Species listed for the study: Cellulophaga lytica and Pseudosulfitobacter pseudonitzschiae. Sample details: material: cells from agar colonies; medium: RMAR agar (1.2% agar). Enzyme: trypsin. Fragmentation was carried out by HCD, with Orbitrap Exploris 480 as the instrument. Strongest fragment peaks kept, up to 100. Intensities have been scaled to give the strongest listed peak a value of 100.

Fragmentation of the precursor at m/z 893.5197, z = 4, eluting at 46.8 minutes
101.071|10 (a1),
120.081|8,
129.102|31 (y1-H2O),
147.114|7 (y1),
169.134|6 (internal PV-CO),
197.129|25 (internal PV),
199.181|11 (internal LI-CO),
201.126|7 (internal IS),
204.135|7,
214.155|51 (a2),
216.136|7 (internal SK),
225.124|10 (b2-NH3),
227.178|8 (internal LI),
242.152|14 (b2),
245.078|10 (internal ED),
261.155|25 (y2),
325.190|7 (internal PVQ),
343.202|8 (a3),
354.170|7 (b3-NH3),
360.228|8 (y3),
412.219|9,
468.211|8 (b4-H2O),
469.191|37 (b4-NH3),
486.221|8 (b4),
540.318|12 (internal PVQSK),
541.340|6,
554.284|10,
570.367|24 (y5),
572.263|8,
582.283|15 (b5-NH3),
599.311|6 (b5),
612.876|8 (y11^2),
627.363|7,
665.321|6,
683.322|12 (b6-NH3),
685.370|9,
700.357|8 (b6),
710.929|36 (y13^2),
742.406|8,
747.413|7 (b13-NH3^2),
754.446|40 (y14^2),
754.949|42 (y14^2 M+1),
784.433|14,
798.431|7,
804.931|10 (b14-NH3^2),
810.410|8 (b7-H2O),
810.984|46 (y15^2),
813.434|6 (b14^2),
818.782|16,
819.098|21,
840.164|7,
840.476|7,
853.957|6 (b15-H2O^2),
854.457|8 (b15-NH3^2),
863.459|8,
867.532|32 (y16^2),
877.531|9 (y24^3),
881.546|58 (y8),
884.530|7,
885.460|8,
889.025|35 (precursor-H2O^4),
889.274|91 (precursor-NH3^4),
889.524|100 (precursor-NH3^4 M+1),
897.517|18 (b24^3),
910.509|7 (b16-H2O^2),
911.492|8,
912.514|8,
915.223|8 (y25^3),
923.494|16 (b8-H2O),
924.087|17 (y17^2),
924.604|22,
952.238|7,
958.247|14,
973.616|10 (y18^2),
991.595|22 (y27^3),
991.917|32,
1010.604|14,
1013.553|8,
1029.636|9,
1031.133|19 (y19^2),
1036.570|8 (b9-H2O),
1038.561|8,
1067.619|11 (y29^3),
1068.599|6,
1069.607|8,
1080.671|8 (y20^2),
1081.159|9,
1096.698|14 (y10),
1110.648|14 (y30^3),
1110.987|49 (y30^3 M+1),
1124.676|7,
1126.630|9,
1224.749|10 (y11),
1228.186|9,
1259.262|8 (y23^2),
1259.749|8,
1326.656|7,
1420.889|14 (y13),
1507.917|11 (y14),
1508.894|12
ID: QIEDITQLINDKVDVLIISPVQSKPITPLVNK
Chance of being right: 99%
Formula: C161H276N40O50; Theoretical neutral mass: 3570.0284 Da; Precursor mass error: +6.0 ppm; Intensity explained: 76%; Bond coverage: 23 of 31; Observed mass: 3570.050 Da; Order not shown by the fragments: Q1-I2, N10-K12, P20-V21, S23-K24, P25-T27, P28-L29